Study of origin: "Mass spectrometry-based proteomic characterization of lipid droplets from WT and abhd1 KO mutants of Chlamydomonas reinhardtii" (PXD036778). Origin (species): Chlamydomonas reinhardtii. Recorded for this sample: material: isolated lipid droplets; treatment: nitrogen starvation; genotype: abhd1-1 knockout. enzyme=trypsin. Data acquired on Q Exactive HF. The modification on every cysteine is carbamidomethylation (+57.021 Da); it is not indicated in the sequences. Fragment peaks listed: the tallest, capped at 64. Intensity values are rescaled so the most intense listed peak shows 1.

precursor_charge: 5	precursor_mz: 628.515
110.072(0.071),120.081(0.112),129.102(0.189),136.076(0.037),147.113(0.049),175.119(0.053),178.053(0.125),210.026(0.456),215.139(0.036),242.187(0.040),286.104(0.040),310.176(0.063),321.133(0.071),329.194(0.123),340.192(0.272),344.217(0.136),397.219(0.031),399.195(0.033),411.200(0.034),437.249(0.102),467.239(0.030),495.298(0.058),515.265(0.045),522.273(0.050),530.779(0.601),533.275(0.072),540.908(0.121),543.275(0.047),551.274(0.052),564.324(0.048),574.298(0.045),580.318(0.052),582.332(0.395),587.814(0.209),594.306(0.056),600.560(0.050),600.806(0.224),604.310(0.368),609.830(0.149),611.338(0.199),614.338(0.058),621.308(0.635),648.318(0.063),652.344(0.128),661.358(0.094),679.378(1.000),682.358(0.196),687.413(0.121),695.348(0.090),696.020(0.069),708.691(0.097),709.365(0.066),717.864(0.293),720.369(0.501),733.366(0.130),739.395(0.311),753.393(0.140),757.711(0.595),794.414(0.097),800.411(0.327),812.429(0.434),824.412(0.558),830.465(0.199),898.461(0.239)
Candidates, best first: {"[+42.0106]-AAPVKAEDVHFVGAAAQQHNNFDPSGKYK": "99%"}
Modified residues: acetylation on the N-terminus; Theoretical neutral mass: 3137.5319 Da; Backbone bonds with an ion: 14 of 28; Protein: Uncharacterized protein (CHLRE_02g115850v5, A0A2K3E399); Order not fixed by the main ion series: A1-D8, V9-H10, V12-G13, A16-N20, G26-K27
Annotated peaks:
110.072(0.071) imm H,120.081(0.112) imm F,129.102(0.189) y1-H2O,136.076(0.037) imm Y,147.113(0.049) y1,175.119(0.053) ?,178.053(0.125) ?,210.026(0.456) ?,215.139(0.036) ?,242.187(0.040) ?,286.104(0.040) ?,310.176(0.063) y2,321.133(0.071) ?,329.194(0.123) ?,340.192(0.272) y6++,344.217(0.136) ?,397.219(0.031) ?,399.195(0.033) ?,411.200(0.034) ?,437.249(0.102) ?,467.239(0.030) ?,495.298(0.058) y4,515.265(0.045) ?,522.273(0.050) ?,530.779(0.601) b10++,533.275(0.072) PSGKY internal,540.908(0.121) ?,543.275(0.047) ?,551.274(0.052) ?,564.324(0.048) y5-H2O,574.298(0.045) ?,580.318(0.052) ?,582.332(0.395) y5,587.814(0.209) ?,594.306(0.056) ?,600.560(0.050) ?,600.806(0.224) ?,604.310(0.368) b11++,609.830(0.149) ?,611.338(0.199) ?,614.338(0.058) ?,621.308(0.635) ?,648.318(0.063) ?,652.344(0.128) ?,661.358(0.094) y6-H2O,679.378(1.000) y6,682.358(0.196) b13++,687.413(0.121) ?,695.348(0.090) b20+++,696.020(0.069) ?,708.691(0.097) ?,709.365(0.066) b14-NH3++,717.864(0.293) b14++,720.369(0.501) ?,733.366(0.130) b21+++,739.395(0.311) ?,753.393(0.140) b15++,757.711(0.595) ?,794.414(0.097) y7,800.411(0.327) ?,812.429(0.434) ?,824.412(0.558) b8,830.465(0.199) ?,898.461(0.239) ?